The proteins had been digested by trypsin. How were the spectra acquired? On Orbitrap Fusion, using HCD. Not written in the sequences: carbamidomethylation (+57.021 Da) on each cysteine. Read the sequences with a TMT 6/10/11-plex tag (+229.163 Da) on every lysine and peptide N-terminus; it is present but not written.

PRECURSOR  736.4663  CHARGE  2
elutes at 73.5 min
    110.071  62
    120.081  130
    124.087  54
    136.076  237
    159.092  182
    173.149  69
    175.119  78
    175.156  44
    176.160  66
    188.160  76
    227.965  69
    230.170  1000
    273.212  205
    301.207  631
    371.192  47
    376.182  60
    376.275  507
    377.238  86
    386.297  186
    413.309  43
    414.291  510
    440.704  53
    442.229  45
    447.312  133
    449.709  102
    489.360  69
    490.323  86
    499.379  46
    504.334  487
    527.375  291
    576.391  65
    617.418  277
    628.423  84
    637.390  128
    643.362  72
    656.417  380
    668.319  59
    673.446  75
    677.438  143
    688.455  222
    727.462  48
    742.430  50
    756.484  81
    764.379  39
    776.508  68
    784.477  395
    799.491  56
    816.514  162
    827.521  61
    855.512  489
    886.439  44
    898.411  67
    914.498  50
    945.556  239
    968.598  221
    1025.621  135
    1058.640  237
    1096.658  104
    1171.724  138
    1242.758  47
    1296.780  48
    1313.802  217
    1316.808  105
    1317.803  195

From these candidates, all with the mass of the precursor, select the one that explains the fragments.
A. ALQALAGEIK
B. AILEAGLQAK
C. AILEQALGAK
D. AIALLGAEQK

Answer: C
b and y ion matches: 7 for A, 15 for B, 18 for C and 8 for D.

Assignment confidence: 0.99
Fragment ions: y1 at 376.275, y2 at 447.312, y3 at 504.334, y4 at 617.418, y5 at 688.455, y6 at 816.514, y7 at 945.556, y8 at 1058.640, y9 at 1171.724, b1 at 301.207, b2 at 414.291, b3 at 527.375, b4 at 656.417, b5 at 784.477, b6 at 855.512, b7 at 968.598, b8 at 1025.621, b9 at 1096.658, y6-NH3 at 799.491, a1 at 273.212, a2 at 386.297, a3 at 499.379, a4 at 628.423, a5 at 756.484, a6 at 827.521, precursor-H2O^2 at 727.462, LEQ internal at 371.192, LEQA internal at 442.229, cleaved tag at 230.170